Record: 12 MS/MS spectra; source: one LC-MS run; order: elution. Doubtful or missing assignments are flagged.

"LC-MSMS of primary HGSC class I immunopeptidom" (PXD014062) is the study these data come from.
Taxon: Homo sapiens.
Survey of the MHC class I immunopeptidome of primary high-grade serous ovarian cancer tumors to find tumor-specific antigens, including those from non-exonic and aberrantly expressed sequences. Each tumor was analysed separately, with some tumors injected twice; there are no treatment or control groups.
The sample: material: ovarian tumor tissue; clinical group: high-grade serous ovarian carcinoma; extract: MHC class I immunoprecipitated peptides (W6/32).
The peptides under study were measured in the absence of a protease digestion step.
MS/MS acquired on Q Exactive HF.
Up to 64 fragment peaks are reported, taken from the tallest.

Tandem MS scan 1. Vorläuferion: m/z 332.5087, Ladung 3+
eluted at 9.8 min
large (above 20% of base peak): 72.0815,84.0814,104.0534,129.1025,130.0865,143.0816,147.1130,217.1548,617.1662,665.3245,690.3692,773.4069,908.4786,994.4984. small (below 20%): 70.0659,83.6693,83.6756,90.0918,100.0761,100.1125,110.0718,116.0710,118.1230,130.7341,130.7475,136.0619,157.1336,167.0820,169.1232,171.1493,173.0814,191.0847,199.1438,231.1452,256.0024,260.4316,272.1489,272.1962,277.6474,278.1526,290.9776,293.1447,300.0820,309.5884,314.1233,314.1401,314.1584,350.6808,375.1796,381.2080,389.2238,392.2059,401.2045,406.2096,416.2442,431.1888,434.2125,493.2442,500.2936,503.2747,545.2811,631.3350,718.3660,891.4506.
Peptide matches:
#1 SMRKSGAMK: 0.99
Matched intensity: 36%
Protein: BCL2/adenovirus E1B 19 kDa protein-interacting protein 3-like (BNIP3L, O60238)
Order not fixed by the main ion series: G6-A7
Fragment matches:
84.08 Imm-K-NH3
104.05 Imm-M
129.10 y1-H2O
130.09 y1-NH3
147.11 y1
191.08 a2
278.15 y2
350.68 b7-H2O^2
375.18 b3
389.22 y7^2
406.21 y4
493.24 y5
503.27 b4
690.37 a7
718.37 b7
891.45 y8-NH3
908.48 y8

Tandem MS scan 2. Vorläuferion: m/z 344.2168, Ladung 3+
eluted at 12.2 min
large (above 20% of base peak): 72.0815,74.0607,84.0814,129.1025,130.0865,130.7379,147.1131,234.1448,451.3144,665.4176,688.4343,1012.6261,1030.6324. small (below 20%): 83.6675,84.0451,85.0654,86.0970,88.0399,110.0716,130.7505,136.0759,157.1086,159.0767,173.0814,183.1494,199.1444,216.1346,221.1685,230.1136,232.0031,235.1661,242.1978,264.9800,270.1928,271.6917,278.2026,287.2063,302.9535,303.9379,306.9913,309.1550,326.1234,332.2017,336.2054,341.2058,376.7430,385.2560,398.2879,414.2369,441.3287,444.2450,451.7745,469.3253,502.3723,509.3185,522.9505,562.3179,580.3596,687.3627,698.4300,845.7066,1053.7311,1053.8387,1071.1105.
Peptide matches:
#1 RLKATQVSK: 0.99
Matched intensity: 61%
Order not fixed by the main ion series: R1-L2, T5-Q6
Fragment matches:
72.08 Imm-V
74.06 y1^2
84.05 Imm-Q-NH3
84.08 Imm-K-NH3
86.10 Imm-L/I
129.10 y1-H2O
130.09 y1-NH3
147.11 y1
216.13 y2-H2O
234.14 y2
235.17 b4^2
242.20 a2
270.19 b2
341.21 b6-NH3^2
398.29 b3
441.33 a4
444.25 y4-NH3
451.31 b4-H2O
469.33 b4
562.32 y5
698.43 b6
1030.63 parent

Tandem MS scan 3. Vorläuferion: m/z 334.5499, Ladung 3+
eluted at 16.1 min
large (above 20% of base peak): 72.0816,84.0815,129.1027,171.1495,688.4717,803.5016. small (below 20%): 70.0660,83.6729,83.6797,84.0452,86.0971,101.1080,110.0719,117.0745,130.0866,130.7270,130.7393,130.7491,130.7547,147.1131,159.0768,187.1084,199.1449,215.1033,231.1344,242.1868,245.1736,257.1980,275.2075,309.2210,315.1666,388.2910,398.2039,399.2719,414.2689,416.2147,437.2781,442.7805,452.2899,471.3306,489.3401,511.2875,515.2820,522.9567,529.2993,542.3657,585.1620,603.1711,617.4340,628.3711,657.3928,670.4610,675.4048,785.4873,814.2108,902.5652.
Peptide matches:
#1 VVDAKTLKK: 0.99
Matched intensity: 83%
Protein: X-ray repair cross-complementing protein 5 (XRCC5, P13010)
Order not fixed by the main ion series: none
Fragment matches:
72.08 Imm-V
84.08 Imm-K-NH3
86.10 Imm-L/I
101.11 Imm-K
129.10 y1-H2O
130.09 y1-NH3
147.11 y1
171.15 a2
187.11 internal-VD-CO
199.14 b2
215.10 internal-VD
242.19 internal-LK
245.17 y4^2
257.20 y2-H2O
275.21 y2
309.22 y5^2
315.17 internal-DAK
388.29 y3
414.27 internal-AKTL
416.21 internal-DAKT
442.78 y8-H2O^2
471.33 y4-H2O
489.34 y4
617.43 y5
670.46 y6-H2O
688.47 y6
785.49 y7-H2O
803.50 y7
902.57 y8

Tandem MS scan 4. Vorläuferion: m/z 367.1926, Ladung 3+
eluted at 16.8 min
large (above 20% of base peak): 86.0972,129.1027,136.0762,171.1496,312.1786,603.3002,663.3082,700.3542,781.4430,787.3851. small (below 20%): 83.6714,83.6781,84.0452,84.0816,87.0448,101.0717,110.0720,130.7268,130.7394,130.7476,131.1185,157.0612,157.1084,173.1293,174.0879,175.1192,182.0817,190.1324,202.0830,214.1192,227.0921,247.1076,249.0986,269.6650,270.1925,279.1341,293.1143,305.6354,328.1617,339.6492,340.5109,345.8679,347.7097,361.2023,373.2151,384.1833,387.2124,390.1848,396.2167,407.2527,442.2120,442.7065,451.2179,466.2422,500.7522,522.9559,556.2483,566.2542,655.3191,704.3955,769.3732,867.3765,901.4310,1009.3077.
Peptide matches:
#1 VVNSPHRQY: 0.99
Matched intensity: 46%
Protein: Solute carrier family 25 member 32 (SLC25A32, Q9H2D1)
Order not fixed by the main ion series: R7-Q8
Fragment matches:
84.05 Imm-Q-NH3
101.07 Imm-Q
110.07 Imm-H
136.08 Imm-Y
171.15 a2
174.09 internal-NS-CO
182.08 y1
202.08 internal-NS
214.12 internal-VN
293.11 y2-NH3
442.21 y7-H2O^2
442.71 y7-NH3^2
451.22 y7^2
466.24 y3
500.75 y8^2
603.30 y4
700.35 y5
769.37 y6-H2O
787.39 y6
901.43 y7

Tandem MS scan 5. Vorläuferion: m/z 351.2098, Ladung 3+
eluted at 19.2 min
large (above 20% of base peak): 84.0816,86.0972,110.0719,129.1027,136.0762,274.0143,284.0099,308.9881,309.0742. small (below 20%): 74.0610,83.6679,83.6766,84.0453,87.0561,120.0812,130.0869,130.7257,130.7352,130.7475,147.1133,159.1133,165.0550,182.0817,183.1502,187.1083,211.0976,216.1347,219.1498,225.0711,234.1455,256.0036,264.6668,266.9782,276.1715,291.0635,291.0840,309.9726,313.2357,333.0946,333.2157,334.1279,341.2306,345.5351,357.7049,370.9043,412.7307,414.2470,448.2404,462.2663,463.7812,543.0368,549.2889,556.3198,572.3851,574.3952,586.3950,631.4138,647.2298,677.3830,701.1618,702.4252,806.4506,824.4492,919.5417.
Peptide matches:
#1 KVFKTDVSK: 0.90
Matched intensity: 36%
Protein: OTU domain-containing protein 4 (OTUD4, Q01804)
Order not fixed by the main ion series: none
Fragment matches:
74.06 y1^2
84.08 Imm-K-NH3
120.08 Imm-F
129.10 y1-H2O
130.09 y1-NH3
147.11 y1
216.13 y2-H2O
234.15 y2
333.22 y3
345.54 parent-NH3^3
412.73 y7^2
448.24 y4
462.27 y8^2
549.29 y5
677.38 y6
806.45 y7-H2O
824.45 y7

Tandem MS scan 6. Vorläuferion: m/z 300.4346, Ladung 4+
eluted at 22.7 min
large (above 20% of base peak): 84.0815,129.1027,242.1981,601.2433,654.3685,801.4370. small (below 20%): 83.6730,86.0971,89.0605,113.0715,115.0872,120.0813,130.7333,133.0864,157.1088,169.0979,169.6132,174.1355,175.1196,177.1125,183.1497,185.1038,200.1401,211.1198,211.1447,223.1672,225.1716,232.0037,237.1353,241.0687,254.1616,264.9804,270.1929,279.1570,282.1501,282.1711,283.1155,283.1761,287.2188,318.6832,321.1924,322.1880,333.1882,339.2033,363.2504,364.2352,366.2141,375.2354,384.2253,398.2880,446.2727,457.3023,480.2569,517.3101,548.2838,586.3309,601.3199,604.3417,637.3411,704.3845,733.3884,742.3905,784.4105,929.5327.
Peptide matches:
#1 RIKPRPERF: 0.99
Matched intensity: 43%
Protein: RNA polymerase II subunit A C-terminal domain phosphatase SSU72 (SSU72, Q9NP77)
Order not fixed by the main ion series: R1-I2, P6-E7, R8-F9
Fragment matches:
84.08 Imm-K-NH3
86.10 Imm-L/I
120.08 Imm-F
242.20 a2
270.19 b2
322.19 y2
398.29 b3
480.26 internal-PRPE
548.28 y4
704.38 y5
784.41 y6-NH3
801.44 y6
929.53 y7

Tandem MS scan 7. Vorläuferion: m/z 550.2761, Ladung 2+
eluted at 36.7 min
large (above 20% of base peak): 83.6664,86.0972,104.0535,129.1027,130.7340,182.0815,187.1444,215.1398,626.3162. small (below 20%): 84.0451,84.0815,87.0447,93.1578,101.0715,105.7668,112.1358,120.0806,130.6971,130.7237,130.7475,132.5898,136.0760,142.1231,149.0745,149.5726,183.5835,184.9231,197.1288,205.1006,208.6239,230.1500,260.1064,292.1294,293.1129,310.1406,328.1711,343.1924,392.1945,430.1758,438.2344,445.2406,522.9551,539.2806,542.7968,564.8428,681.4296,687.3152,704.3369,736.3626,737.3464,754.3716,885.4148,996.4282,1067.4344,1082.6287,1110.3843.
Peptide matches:
#1 ITMQSTKQY: 0.99
Matched intensity: 62%
Protein: F-box/LRR-repeat protein 5 (FBXL5, Q9UKA1)
Order not fixed by the main ion series: I1-T2
Fragment matches:
84.05 Imm-Q-NH3
84.08 Imm-K-NH3
86.10 Imm-L/I
101.07 Imm-Q
104.05 Imm-M
136.08 Imm-Y
182.08 y1
187.14 a2
197.13 b2-H2O
215.14 b2
230.15 internal-TK
260.11 internal-MQ
292.13 y2-H2O
293.11 y2-NH3
310.14 y2
328.17 b3-H2O
438.23 y3
445.24 internal-QSTK
539.28 y4
626.32 y5
736.36 y6-H2O
737.35 y6-NH3
754.37 y6
885.41 y7

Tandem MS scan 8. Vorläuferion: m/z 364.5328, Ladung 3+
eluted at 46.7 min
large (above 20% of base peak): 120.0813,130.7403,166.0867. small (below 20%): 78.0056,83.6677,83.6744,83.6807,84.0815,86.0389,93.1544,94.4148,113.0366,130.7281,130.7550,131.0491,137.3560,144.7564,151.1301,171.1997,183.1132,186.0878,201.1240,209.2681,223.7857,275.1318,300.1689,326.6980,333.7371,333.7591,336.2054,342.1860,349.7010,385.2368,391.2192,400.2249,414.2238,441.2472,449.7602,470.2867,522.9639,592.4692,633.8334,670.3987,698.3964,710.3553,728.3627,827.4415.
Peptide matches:
#1 GQRKEVEVF: 0.99
Matched intensity: 57%
Protein: PDZ domain-containing protein GIPC1 (GIPC1, O14908)
Order not fixed by the main ion series: G1-Q2
Fragment matches:
84.08 Imm-K-NH3
120.08 Imm-F
166.09 y1
186.09 b2
300.17 b5^2
342.19 b3
349.70 b6^2
414.22 b7^2
470.29 b4
670.40 a6
698.40 b6
827.44 b7

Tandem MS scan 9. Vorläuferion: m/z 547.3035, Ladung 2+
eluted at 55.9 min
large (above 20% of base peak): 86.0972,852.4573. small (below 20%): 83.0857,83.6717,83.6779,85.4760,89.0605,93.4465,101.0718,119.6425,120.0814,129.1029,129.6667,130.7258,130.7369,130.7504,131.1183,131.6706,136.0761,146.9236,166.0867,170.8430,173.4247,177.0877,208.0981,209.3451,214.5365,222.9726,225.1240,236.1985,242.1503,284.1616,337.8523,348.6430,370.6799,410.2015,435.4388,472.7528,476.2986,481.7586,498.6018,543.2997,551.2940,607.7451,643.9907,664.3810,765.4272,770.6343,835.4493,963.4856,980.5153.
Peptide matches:
#1 IQSTIRTQF: 0.99
Matched intensity: 66%
Protein: Multidrug resistance-associated protein 1 (ABCC1, P33527)
Order not fixed by the main ion series: R6-Q8
Fragment matches:
86.10 Imm-L/I
101.07 Imm-Q
120.08 Imm-F
166.09 y1
225.12 b2-NH3
242.15 b2
481.76 y8-H2O^2
551.29 y4
664.38 y5
765.43 y6
852.46 y7
963.49 y8-NH3
980.52 y8

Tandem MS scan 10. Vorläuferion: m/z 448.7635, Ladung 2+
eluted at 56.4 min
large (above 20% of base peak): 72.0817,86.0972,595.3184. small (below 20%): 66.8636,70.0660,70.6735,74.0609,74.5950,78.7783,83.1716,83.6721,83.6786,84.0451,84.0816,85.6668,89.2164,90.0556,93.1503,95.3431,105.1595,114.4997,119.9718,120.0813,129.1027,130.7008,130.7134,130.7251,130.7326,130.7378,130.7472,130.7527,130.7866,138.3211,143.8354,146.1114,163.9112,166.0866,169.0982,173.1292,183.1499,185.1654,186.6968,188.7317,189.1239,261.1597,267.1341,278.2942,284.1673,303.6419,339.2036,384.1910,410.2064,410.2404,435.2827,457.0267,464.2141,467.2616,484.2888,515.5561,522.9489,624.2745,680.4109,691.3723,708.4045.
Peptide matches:
#1 APLQGQLVA: 0.99
Matched intensity: 58%
Protein: Syntenin-1 (SDCBP, O00560)
Order not fixed by the main ion series: A1-P2, L3-Q4
Fragment matches:
70.07 Imm-P
72.08 Imm-V
84.05 Imm-Q-NH3
86.10 Imm-L/I
90.06 y1
169.10 b2
189.12 y2
339.20 internal-PLQ
410.24 b4
467.26 b5
595.32 b6
680.41 a7
691.37 b7-NH3
708.40 b7

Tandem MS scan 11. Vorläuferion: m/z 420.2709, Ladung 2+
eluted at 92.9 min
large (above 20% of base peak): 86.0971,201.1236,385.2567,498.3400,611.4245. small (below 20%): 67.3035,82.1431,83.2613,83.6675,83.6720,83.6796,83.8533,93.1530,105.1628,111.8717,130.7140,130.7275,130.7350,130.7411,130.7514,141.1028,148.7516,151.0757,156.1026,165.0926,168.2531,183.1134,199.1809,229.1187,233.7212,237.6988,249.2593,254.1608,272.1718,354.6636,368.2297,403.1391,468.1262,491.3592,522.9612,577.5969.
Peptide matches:
#1 DIIIPLR: 0.65
#2 VELLIRP: 0.20
#3 something else: 0.15
Fragment matches (best match):
86.10 Imm-L/I
201.12 a2
229.12 b2
368.23 y3-NH3
385.26 y3
498.34 y4
611.42 y5

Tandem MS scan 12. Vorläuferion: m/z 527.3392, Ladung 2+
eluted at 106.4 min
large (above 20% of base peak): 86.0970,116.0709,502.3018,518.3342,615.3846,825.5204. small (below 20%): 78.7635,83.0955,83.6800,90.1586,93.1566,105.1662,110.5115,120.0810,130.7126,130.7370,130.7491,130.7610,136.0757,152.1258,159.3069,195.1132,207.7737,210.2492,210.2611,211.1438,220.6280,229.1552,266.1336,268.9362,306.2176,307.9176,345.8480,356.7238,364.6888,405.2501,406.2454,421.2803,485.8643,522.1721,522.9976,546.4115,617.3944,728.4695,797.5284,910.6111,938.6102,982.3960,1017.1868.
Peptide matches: unassigned